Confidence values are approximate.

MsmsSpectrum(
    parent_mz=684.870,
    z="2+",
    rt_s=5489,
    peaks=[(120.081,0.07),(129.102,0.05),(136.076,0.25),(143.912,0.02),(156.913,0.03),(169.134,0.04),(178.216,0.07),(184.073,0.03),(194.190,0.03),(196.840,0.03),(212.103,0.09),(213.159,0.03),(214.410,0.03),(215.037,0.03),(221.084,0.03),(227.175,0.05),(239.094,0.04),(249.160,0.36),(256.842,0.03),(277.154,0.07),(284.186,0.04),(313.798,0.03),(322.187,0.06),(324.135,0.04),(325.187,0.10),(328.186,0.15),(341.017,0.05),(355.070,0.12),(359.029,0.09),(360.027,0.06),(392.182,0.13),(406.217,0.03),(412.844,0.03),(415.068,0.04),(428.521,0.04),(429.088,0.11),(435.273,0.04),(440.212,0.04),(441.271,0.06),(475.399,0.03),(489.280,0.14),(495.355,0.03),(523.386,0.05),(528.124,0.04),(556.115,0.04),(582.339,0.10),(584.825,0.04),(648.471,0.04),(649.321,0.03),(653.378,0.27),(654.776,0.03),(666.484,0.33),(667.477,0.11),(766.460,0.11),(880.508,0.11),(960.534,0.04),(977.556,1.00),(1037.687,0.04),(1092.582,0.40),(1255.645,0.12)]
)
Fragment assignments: F immonium at 120.081, Y immonium at 136.076, internal-PN at 212.103, a2+ at 249.160, b2+ at 277.154, y2+ at 322.187, internal-PNL at 325.187, b3+ at 392.182, y3+ at 435.273, internal-DPNL at 440.212, y8++ at 489.280, y4+ at 582.339, y5+ at 653.378, y6+ at 766.460, y7+ at 880.508, y8-NH3+ at 960.534, y8+ at 977.556, y9+ at 1092.582, y10+ at 1255.645
Best match: IYDPNLAFLRF
Certainty: high, 99%
Mods: none
Backbone bonds with an ion: 9 of 10
Protein match: 1-phosphatidylinositol 4,5-bisphosphate phosphodiesterase gamma-2 (PLCG2, P16885)
Position in protein: 1124-1134
Taxon: Homo sapiens
Neutral mass: 1367.725 Da

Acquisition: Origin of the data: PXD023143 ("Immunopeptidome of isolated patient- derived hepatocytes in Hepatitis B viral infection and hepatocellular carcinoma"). The sample is from Homo sapiens. Sample details: extract: HLA-I bound peptides (immunoprecipitation). The workflow contained no protease digestion step. MS instrument: Orbitrap Fusion Lumos | fragmentation: HCD.